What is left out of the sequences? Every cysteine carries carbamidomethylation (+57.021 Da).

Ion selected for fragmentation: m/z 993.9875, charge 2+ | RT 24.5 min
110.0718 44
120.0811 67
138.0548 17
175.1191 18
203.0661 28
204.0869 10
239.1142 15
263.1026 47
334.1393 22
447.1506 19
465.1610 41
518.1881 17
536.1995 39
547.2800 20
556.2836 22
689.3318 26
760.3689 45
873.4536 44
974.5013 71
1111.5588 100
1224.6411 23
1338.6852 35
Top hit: SDFDALNIHTLANGGTQGR
Probability correct: 99%
Close rivals: n/a
PTMs: none | Formula: C83H131N27O30 | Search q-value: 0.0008 | Observed mass: 1985.960 Da | Order not shown by the fragments: S1-D2, F3-D4, N13-G18
What each peak is:
175.1191 → y1
689.3318 → y7
760.3689 → y8
873.4536 → y9
974.5013 → y10
1111.5588 → y11
556.2836 → y11++
1224.6411 → y12
1338.6852 → y13
203.0661 → b2
465.1610 → b4
536.1995 → b5
547.2800 → y11-H2O++
447.1506 → b4-H2O
518.1881 → b5-H2O
239.1142 → int HT
263.1026 → int DF
334.1393 → int FDA
110.0718 → immonium H
120.0811 → immonium F

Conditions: The proteins had been digested by trypsin. Instrument: Q Exactive.